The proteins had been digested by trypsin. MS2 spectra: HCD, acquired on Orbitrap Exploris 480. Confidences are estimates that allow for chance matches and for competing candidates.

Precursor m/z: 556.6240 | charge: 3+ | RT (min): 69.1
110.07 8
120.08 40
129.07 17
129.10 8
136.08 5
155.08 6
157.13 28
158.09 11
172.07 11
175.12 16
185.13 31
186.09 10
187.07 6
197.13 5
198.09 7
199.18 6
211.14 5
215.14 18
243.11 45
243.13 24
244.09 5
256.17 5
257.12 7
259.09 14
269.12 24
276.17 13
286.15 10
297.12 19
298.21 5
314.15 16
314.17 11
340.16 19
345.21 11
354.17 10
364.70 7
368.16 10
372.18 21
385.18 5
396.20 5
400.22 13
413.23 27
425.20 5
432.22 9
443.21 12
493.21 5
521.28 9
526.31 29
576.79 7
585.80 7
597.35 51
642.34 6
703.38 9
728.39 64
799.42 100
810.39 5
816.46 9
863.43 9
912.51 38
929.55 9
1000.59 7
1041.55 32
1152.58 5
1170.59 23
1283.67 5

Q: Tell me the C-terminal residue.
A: The residue is arginine (R).

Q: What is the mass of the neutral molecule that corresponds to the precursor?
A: Using (m/z − 1.00728) × 3, the mass is 1666.850 Da.

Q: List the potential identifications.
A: AGNAALEELAMALHTR 0.99

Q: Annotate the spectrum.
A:
- imm H, 110.07
- b2, 129.07
- y1-NH3, 158.09
- internal GN, 172.07
- y1, 175.12
- internal NA, 186.09
- internal LE-CO, 215.14
- b3, 243.11
- internal LE, 243.13
- internal AAL, 256.17
- internal NAA, 257.12
- internal EE, 259.09
- y2, 276.17
- a4, 286.15
- b4-NH3, 297.12
- b4, 314.15
- internal ALE, 314.17
- internal LEE-H2O, 354.17
- y6 2+, 364.70
- b5-NH3, 368.16
- internal LEE, 372.18
- b5, 385.18
- y3-NH3, 396.20
- y7 2+, 400.22
- y3, 413.23
- internal ALEE, 443.21
- y9 2+, 521.28
- y4, 526.31
- y10-H2O 2+, 576.79
- y10 2+, 585.80
- y5, 597.35
- y11 2+, 642.34
- y6, 728.39
- y7, 799.42
- y8, 912.51
- y9, 1041.55
- y10-H2O, 1152.58
- y10, 1170.59
- y11, 1283.67
Probably co-isolated: IALLNLMPTK, 2+, precursor 557.34. Ions: b2 185.13, b3 298.21, y3 345.21, y6 703.38, y7 816.46, y8 929.55, y9 1000.59